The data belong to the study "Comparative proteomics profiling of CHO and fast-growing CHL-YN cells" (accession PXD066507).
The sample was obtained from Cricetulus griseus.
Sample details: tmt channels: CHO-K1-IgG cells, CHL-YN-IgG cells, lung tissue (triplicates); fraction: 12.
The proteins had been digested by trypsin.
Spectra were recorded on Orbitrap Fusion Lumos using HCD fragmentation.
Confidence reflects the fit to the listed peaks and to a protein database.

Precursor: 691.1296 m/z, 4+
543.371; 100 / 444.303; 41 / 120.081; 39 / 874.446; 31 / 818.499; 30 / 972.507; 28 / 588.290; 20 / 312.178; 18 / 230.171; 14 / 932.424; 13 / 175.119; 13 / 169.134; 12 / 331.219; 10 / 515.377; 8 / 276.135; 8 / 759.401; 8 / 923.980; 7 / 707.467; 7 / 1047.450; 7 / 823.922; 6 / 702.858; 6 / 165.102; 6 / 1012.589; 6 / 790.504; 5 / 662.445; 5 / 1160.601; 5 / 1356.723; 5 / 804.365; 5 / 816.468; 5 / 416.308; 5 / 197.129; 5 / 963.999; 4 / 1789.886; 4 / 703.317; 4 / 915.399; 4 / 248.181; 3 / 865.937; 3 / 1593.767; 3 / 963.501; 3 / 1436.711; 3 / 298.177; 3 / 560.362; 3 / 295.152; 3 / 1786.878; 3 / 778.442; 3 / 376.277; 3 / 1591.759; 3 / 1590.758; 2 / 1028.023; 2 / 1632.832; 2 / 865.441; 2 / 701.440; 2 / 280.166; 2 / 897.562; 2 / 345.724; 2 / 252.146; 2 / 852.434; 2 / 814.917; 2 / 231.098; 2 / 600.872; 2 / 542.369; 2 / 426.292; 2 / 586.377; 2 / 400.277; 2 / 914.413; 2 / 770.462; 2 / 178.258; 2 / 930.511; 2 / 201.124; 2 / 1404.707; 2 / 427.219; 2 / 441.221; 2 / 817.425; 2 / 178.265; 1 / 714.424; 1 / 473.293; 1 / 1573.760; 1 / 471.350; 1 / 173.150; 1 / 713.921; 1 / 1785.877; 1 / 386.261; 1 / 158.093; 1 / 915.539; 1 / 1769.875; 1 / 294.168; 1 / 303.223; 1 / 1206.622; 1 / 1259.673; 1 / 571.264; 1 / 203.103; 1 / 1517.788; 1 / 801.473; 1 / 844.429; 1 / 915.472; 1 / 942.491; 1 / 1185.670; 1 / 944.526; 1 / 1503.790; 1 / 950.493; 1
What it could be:
#1 (tmt)-TLVFQPVTELK(tmt)DQTDFEHR (confidence 0.99)
Modified residues: a TMT 6/10/11-plex tag on the N-terminus and a TMT 6/10/11-plex tag on K11; Molecular formula: C119[13C]8H199N29[15N]2O37; Bonds covered: 17 of 18; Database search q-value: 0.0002; Measured neutral mass: 2760.489 Da; Stretches of unproven order: F4-Q5
Ions assigned:
120.081	imm F
158.093	y1-NH3
169.134	internal-PV-CO
175.119	y1
197.129	internal-PV
201.124	internal-VT
203.103	internal-TE-CO
230.171	tag ion
231.098	internal-TE
276.135	internal-FQ
280.166	internal-PVT-H2O
294.168	y2-H2O
295.152	y2-NH3
298.177	internal-PVT
303.223	a1
312.178	y2
331.219	b1
416.308	a2
426.292	b2-H2O
427.219	internal-PVTE
441.221	y3
444.303	b2
471.350	internal-LK(tmt)
473.293	internal-K(tmt)D
515.377	a3
543.371	b3
571.264	y4-NH3
586.377	internal-LK(tmt)D
588.290	y4
701.440	internal-TELK(tmt)
702.858	y9++
703.317	y5
759.401	y10++
790.504	a5
801.473	b5-NH3
804.365	y6
814.917	y11-H2O++
818.499	b5
823.922	y11++
865.441	y12-H2O++
865.937	y12-NH3++
874.446	y12++
897.562	internal-PVTELK(tmt)
914.413	y7-H2O
915.399	y7-NH3
915.472	y13-NH3++
923.980	y13++
932.424	y7
963.501	y14-H2O++
963.999	y14-NH3++
972.507	y14++
1028.023	y15-NH3++
1047.450	y8
1404.707	y9
1517.788	y10